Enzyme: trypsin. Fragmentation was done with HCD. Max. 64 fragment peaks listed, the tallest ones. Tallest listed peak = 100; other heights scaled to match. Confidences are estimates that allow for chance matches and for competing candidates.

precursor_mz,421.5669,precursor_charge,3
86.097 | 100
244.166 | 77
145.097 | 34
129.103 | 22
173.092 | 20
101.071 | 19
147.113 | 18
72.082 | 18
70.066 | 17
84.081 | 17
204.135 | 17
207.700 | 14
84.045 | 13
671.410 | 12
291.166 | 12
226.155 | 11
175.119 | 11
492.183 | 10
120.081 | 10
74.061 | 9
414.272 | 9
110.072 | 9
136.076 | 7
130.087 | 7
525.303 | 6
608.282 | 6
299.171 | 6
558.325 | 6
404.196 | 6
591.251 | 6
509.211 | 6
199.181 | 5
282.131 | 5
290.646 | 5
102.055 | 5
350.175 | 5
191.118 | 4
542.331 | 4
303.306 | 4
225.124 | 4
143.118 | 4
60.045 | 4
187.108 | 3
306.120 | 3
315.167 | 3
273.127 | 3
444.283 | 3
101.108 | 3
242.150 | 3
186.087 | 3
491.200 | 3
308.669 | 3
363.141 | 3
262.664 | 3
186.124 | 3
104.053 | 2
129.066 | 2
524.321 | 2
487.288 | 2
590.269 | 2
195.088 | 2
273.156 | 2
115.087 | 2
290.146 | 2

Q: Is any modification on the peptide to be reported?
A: Nope.

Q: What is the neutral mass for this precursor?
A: Applying (m/z − 1.00728) × 3 yields 1261.679 Da.

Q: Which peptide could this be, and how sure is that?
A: QGHGEVLQGIPK
ID confidence: near certain, 99%

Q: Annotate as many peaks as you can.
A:
147.11: y1
74.06: y1^2
244.17: y2
414.27: y4
542.33: y5
186.09: b2
509.21: b5
608.28: b6
129.10: y1-H2O
130.09: y1-NH3
226.16: y2-H2O
525.30: y5-NH3
306.12: b3-NH3
363.14: b4-NH3
491.20: b5-H2O
492.18: b5-NH3
590.27: b6-H2O
591.25: b6-NH3
101.07: a1
195.09: int GH
242.15: int LQ
299.17: int LQG
70.07: immonium P
72.08: immonium V
84.05: immonium E-H2O
84.08: immonium K-NH3
86.10: immonium L/I
101.11: immonium K
102.06: immonium E
110.07: immonium H